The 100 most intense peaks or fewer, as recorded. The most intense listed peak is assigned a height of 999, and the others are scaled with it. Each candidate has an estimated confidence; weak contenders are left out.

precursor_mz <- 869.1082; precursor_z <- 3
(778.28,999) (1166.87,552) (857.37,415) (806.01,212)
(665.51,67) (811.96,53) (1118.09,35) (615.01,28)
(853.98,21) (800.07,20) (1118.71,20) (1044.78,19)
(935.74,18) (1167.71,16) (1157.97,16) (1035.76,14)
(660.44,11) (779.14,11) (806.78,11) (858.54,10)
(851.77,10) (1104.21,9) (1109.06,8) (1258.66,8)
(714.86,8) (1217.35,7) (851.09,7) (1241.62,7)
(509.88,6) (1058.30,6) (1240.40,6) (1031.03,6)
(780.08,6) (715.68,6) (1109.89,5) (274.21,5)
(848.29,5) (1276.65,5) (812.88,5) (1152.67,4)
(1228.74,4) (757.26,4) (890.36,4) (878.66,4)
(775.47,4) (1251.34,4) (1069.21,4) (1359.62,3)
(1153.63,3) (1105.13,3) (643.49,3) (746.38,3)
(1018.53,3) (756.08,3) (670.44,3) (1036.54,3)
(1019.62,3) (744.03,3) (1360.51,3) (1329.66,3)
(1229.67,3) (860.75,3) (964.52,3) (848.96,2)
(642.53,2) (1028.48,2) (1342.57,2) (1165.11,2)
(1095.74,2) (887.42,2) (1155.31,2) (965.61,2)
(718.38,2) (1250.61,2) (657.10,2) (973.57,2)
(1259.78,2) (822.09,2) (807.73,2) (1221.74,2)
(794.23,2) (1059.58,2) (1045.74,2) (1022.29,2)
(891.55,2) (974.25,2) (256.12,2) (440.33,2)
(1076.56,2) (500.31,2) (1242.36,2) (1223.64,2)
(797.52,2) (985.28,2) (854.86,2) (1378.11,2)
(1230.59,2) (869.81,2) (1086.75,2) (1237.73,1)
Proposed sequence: DGTPFW[Dioxidation]NLLTVTPIKDDQGNTIK
Chance of being right: 0.35
Competing matches: something else (0.65)
Observed mass: 2604.303 Da
Labelled peaks: 615.01 y11^2 | 665.51 y12^2 | 778.28 y20^3 | 806.01 y21-H2O^3 | 811.96 y21^3 | 1118.09 y19^2 | 1166.87 y20^2

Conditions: The sample under study is from Arabidopsis thaliana. Proteolysis was carried out with trypsin. Spectra were acquired by CID fragmentation; the instrument was LTQ Orbitrap. Fragment tolerance: 0.5 m/z.